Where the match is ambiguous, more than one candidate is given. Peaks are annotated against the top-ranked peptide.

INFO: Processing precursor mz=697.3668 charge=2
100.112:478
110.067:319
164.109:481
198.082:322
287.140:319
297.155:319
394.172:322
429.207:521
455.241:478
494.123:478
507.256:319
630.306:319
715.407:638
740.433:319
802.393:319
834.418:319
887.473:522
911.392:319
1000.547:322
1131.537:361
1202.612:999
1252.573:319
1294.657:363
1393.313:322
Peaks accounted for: a1 = 164.109, b3 = 394.172, b4 = 507.256, y7 = 715.407, y9 = 887.473, y10 = 1000.547, y12 = 1202.612
Sequence: [Dimethyl]-YAMIGDPTGALTR
Reliability: very weak
Precursor neutral mass: 1392.719 Da

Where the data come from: The specimen is from Escherichia coli. Sample conditions: extract: phosphopeptide enrichment. Proteolysis: trypsin. Mass spectrometer used: TripleTOF 5600.